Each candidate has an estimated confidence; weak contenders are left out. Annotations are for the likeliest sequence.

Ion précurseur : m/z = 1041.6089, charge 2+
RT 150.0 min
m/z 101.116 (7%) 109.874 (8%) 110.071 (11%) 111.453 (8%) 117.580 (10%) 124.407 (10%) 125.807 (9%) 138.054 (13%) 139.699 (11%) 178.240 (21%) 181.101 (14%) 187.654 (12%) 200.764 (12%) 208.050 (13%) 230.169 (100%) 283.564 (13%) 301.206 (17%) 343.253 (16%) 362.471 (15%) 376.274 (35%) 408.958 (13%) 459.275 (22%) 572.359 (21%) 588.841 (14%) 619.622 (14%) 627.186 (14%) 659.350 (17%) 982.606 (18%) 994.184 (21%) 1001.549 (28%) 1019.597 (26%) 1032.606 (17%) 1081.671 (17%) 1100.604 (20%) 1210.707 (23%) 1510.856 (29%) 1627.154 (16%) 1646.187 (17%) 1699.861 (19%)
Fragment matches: y10 982.61 | y11 1081.67 | y12 1210.71 | y15 1510.86 | b1 301.21 | b3 459.28 | b4 572.36 | b8 1001.55 | b9 1100.60 | precursor-H2O^2+ 1032.61 | tag ion 230.17
Peptide: [TMT6plex]-AGTLTAQEVGAALTPLLAR - strong
Calculated mass: 2081.2047 Da
Error: -0.7 ppm
Backbone bonds with an ion: 6 of 18
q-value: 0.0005
Protein: Epiplakin 1 (EPPK1, A0ABI7VST6)
Organism: Felis catus
Observed mass: 2081.203 Da
Residues whose order the peaks leave open: G2-T3, T5-Q7, G10-R19

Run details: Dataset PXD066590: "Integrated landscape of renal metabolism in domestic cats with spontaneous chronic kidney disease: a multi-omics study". The sample is from Felis catus. The sample: material: kidney cortex. Proteolytic enzyme: trypsin. Spectrometer: Orbitrap Fusion Lumos.